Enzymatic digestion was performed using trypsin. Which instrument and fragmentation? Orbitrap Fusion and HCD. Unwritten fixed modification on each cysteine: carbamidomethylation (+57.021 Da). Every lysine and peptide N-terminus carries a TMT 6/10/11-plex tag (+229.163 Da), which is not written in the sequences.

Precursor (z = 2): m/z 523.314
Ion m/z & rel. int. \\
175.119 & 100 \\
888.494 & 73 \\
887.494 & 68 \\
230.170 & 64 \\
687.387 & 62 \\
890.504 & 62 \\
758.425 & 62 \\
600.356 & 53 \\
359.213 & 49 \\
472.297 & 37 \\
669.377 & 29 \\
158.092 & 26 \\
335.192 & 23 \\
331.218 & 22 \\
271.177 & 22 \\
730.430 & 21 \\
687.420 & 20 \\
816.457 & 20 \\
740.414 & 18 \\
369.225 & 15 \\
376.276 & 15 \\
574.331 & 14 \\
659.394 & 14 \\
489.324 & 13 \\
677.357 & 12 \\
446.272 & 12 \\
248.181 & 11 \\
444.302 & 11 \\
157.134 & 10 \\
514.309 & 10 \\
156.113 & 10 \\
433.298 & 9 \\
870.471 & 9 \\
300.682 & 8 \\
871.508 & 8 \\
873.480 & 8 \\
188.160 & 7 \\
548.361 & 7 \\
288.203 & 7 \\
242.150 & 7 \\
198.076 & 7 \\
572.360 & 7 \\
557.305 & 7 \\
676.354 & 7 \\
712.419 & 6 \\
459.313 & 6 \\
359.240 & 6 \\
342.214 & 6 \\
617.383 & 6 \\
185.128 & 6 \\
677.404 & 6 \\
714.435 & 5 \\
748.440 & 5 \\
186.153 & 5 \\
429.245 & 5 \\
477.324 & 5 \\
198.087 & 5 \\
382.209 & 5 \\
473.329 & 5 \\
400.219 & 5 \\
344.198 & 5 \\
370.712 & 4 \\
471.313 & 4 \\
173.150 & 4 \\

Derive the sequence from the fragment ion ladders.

The precursor is at m/z 523.314, its charge is 2+, and its neutral mass is 1044.613 Da.

y ions: C-terminus first, starting mass water plus a proton (19.018):
y1 175.119: +156.101 = R
y2 288.203: +113.084 = L/I
y3 359.240: +71.037 = A
y4 446.272: +87.032 = S
y5 574.331: +128.059 = Q
y6 687.420: +113.089 = L/I
Difference between MH+ and the last y ion: 358.20 = E with the terminal +229.16

b series, read from the N-terminus, starting from a proton (1.007):
b1 359.213: +358.206 = E with the terminal +229.16
b2 472.297: +113.084 = L/I
b3 600.356: +128.059 = Q
b4 687.387: +87.031 = S
b5 758.425: +71.038 = A
b6 871.508: +113.083 = L/I
What remains between the final b ion and the whole peptide (MH+, less water)? 156.10 = R

The matched peptide is EIQSALR, calculated mass 1044.613 Da. Note that the steps do not separate L from I.

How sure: near certain
Interpreted peaks: 157.134 is int(AL-CO) | 158.092 is y1-NH3 | 175.119 is y1 | 185.128 is int(AL) | 230.170 is intact tag | 242.150 is int(IQ) | 271.177 is y2-NH3 | 288.203 is y2 | 331.218 is a1 | 342.214 is y3-NH3 | 359.213 is b1 | 359.240 is y3 | 400.219 is int(IQSA) | 429.245 is y4-NH3 | 444.302 is a2 | 446.272 is y4 | 472.297 is b2 | 514.309 is precursor-H2O²⁺ | 557.305 is y5-NH3 | 572.360 is a3 | 574.331 is y5 | 600.356 is b3 | 659.394 is a4 | 669.377 is b4-H2O | 687.387 is b4 | 687.420 is y6 | 730.430 is a5 | 740.414 is b5-H2O | 758.425 is b5 | 871.508 is b6